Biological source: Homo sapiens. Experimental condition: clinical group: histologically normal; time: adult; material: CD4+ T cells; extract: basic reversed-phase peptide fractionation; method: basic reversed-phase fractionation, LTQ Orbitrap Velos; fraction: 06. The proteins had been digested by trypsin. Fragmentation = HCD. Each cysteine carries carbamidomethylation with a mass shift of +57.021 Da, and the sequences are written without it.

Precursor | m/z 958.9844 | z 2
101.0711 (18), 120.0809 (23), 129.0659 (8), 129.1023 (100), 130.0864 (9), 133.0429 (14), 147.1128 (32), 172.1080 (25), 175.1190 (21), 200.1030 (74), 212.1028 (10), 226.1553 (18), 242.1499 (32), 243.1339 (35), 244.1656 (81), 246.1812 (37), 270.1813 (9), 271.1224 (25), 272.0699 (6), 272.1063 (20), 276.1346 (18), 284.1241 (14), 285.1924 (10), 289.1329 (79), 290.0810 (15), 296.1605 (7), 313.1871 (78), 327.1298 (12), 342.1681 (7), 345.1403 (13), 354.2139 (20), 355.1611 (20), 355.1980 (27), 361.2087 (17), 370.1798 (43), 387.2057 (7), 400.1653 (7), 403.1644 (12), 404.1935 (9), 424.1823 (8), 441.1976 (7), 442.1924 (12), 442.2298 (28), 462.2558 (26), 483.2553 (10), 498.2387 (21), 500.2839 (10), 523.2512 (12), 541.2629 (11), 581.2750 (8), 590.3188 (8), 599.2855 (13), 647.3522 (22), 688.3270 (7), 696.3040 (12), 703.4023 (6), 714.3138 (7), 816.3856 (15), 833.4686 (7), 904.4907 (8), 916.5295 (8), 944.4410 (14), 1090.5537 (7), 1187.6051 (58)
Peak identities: 147.1128 (y1), 244.1656 (y2), 500.2839 (y4), 647.3522 (y5), 904.4907 (y8), 1090.5537 (y10), 1187.6051 (y11), 200.1030 (b2), 313.1871 (b3), 442.2298 (b4), 129.1023 (y1-H2O), 130.0864 (y1-NH3), 226.1553 (y2-H2O), 354.2139 (y3-H2O), 355.1980 (y3-NH3), 483.2553 (y4-NH3), 498.2387 (b9-H2O²⁺), 172.1080 (a2), 285.1924 (a3), 284.1241 (int(PGE)), 345.1403 (int(GEAS)), 355.1611 (int(PGEA)), 403.1644 (int(LEC)), 404.1935 (int(FQQ)), 442.1924 (int(PGEAS)), 541.2629 (int(PGEASV)), 101.0711 (imm Q), 120.0809 (imm F), 133.0429 (imm C(cam))
Rank 1: (carb)-GVLECKPGEASVFQQPK
Assignment confidence: confident, 99%
Mods: carbamylation on the N-terminus
Elemental formula: C83H133N23O27S
Theoretical neutral mass: 1915.9462 Da
Precursor mass error: +4.2 ppm
Intensity explained: 58%
Backbone bonds with an ion: 10 of 16
Species: Homo sapiens
Neutral mass: 1915.954 Da